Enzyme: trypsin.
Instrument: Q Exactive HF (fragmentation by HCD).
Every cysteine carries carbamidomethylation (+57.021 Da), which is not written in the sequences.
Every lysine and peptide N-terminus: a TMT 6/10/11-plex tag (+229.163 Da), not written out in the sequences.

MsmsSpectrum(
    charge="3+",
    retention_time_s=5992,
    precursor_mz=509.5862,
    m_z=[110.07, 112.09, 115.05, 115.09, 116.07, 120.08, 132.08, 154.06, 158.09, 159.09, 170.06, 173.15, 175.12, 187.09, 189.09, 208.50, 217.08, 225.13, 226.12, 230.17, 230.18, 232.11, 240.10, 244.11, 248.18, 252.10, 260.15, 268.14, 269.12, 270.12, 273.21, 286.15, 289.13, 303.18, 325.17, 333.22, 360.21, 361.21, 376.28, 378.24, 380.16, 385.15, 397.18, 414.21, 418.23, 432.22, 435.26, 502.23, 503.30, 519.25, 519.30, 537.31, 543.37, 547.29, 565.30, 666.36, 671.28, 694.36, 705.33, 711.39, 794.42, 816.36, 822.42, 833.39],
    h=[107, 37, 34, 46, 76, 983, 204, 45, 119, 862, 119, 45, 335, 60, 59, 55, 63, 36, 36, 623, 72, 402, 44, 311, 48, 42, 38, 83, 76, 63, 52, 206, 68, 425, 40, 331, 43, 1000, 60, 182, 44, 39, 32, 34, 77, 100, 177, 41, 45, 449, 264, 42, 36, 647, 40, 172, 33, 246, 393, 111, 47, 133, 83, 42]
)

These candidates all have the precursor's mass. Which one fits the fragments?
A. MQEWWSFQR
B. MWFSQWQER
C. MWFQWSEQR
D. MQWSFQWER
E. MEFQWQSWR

Answer: C
A count of matched b and y ions gives 3 for A, 6 for B, 10 for C, 2 for D and 3 for E.

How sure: very strong
Fragment assignments: 175.12 -> y1, 303.18 -> y2, 432.22 -> y3, 519.25 -> y4, 705.33 -> y5, 833.39 -> y6, 361.21 -> b1, 547.29 -> b2, 694.36 -> b3, 822.42 -> b4, 158.09 -> y1-17, 286.15 -> y2-17, 414.21 -> y3-18, 502.23 -> y4-17, 816.36 -> y6-17, 333.22 -> a1, 519.30 -> a2, 666.36 -> a3, 794.42 -> a4, 189.09 -> internal-SE-28, 217.08 -> internal-SE, 112.09 -> immonium R-17, 120.08 -> immonium F, 159.09 -> immonium W, 230.17 -> cleaved tag